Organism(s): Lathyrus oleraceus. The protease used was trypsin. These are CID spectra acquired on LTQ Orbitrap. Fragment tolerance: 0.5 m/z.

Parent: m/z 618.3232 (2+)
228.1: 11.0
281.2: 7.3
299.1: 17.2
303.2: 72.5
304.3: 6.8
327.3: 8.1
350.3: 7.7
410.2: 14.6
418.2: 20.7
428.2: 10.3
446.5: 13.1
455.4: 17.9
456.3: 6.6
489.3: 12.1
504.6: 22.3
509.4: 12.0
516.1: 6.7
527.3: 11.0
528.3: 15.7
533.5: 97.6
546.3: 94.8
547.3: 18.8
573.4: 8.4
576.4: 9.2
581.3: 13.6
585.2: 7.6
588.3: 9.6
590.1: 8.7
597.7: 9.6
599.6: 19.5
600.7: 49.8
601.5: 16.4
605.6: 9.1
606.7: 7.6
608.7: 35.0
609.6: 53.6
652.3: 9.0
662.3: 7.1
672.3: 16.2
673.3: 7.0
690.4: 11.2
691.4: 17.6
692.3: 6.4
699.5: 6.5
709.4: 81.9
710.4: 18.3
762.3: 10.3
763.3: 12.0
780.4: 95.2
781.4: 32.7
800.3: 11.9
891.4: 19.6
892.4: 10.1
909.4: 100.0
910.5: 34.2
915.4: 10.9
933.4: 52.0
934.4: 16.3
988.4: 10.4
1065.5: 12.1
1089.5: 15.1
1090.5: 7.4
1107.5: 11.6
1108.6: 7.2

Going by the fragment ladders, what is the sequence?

Precursor m/z = 618.3232, charge = 2+, neutral mass = 1234.632 Da.

y series, reading in from the C-terminus, initial value water plus a proton (19.018):
y2 303.2: +284.2 = a mass that would fit F + H, or H + M(+15.99), or K/Q + R
y3 418.2: +115.0 = D
y4 489.3: +71.1 = A
y5 546.3: +57.0 = G
y6 709.4: +163.1 = Y
y7 780.4: +71.0 = A
y8 909.4: +129.0 = E
y(n) 1065.5: +156.1 = a mass that would fit R, or G + V
Last y ion to whole peptide (MH+): 170.1 = a mass that would fit A + V, or G + L/I

b ions in order from the N-terminus, measured from a proton (1.007):
b(n) 228.1: +227.1 = a mass that would fit A + R, or K/Q + V, or L/I + N
b(n) 327.3: +99.2 = V
b(n) 527.3: +200.0 = a mass that would fit A + E, or C + P, or L/I + S, or T + V
b(n) 690.4: +163.1 = Y
b(n) 933.4: +243.0 = a mass that would fit D + K/Q, or E + N, or G + W, or R + S
b(n) 1089.5: +156.1 = R
The gap from the last b ion to the whole peptide (MH+, less water) is 128.1, which corresponds to K/Q

b 228.1 plus y 1065.5 differs from the neutral mass plus two protons by 57.0 = G

That gives [gap 170.1]GVEAYGADR(K/Q); these steps do not settle the rest.

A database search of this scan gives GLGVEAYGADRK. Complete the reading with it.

The gap of 170.1 is GL, calculated 170.106.
Calculated mass 1234.631 Da; observed 1234.632 Da.

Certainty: almost certain
Fragment annotation: 303.2 -> y2+, 418.2 -> y3+, 489.3 -> y4+, 546.3 -> y5+, 709.4 -> y6+, 780.4 -> y7+, 909.4 -> y8+, 455.4 -> y8++, 1065.5 -> y10+, 533.5 -> y10++, 228.1 -> b3+, 327.3 -> b4+, 527.3 -> b6+, 690.4 -> b7+, 933.4 -> b10+, 1089.5 -> b11+, 528.3 -> y5-H2O+, 691.4 -> y6-H2O+, 762.3 -> y7-H2O+, 763.3 -> y7-NH3+, 891.4 -> y8-H2O+, 672.3 -> b7-H2O+, 800.3 -> b9-H2O+, 915.4 -> b10-H2O+, 299.1 -> a4+, 428.2 -> a5+, 662.3 -> a7+, 609.6 -> precursor-H2O++, 547.3 -> y5+ M+1, 710.4 -> y6+ M+1, 781.4 -> y7+ M+1, 910.5 -> y8+ M+1, 934.4 -> b10+ M+1, 1090.5 -> b11+ M+1